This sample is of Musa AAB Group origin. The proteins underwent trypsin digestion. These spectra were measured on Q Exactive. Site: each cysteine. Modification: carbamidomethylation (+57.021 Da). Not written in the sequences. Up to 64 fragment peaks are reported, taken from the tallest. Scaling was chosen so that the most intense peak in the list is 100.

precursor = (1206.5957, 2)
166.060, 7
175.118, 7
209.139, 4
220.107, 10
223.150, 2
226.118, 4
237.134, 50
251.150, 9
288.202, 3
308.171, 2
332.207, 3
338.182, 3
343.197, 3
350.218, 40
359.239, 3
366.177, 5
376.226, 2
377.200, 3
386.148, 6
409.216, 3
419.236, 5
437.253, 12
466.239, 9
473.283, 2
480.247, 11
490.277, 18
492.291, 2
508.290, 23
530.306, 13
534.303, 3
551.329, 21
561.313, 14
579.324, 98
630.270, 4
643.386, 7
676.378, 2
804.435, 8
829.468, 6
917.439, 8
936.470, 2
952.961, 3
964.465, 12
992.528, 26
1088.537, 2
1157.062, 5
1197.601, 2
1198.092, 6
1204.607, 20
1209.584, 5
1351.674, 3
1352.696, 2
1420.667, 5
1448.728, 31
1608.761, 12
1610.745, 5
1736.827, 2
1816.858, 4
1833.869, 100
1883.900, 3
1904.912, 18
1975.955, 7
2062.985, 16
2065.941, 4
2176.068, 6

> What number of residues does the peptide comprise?
Residue count: 21.

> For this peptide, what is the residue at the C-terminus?
R, that is, arginine.

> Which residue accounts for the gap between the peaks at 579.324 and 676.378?
The difference is 97.054, which corresponds to proline (P), residue mass 97.053.

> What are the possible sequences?
VHLSAAPQCPFPDYWLGNALR, confident

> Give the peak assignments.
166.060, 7 [unknown]
175.118, 7 [y1]
209.139, 4 [a2]
220.107, 10 [unknown]
223.150, 2 [unknown]
226.118, 4 [int. PQ]
237.134, 50 [b2]
251.150, 9 [int. HL]
288.202, 3 [y2]
308.171, 2 [unknown]
332.207, 3 [b3-H2O]
338.182, 3 [int. HLS]
343.197, 3 [int. LSAA]
350.218, 40 [b3]
359.239, 3 [y3]
366.177, 5 [unknown]
376.226, 2 [unknown]
377.200, 3 [unknown]
386.148, 6 [int. PQC]
409.216, 3 [int. HLSA]
419.236, 5 [b4-H2O]
437.253, 12 [b4]
466.239, 9 [unknown]
473.283, 2 [y4]
480.247, 11 [unknown]
490.277, 18 [b5-H2O]
492.291, 2 [unknown]
508.290, 23 [b5]
530.306, 13 [y5]
534.303, 3 [unknown]
551.329, 21 [a6]
561.313, 14 [b6-H2O]
579.324, 98 [b6]
630.270, 4 [int. PQCPF]
643.386, 7 [y6]
676.378, 2 [b7]
804.435, 8 [b8]
829.468, 6 [y7]
917.439, 8 [y15 2+]
936.470, 2 [a9]
952.961, 3 [y16 2+]
964.465, 12 [b9]
992.528, 26 [y8]
1088.537, 2 [y19 2+]
1157.062, 5 [y20 2+]
1197.601, 2 [parent-H2O 2+]
1198.092, 6 [parent-NH3 2+]
1204.607, 20 [y10]
1209.584, 5 [unknown]
1351.674, 3 [y11]
1352.696, 2 [unknown]
1420.667, 5 [b13]
1448.728, 31 [y12]
1608.761, 12 [y13]
1610.745, 5 [unknown]
1736.827, 2 [y14]
1816.858, 4 [y15-NH3]
1833.869, 100 [y15]
1883.900, 3 [unknown]
1904.912, 18 [y16]
1975.955, 7 [y17]
2062.985, 16 [y18]
2065.941, 4 [unknown]
2176.068, 6 [y19]

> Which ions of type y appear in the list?
y1, y2, y3, y4, y5, y6, y7, y8, y10, y11, y12, y13, y14, y15, y16, y17, y18, y19 and y20.

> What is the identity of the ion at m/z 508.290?
The annotation at m/z 508.290 is b5, which stands for the first 5 residues (VHLSA), charge 1+.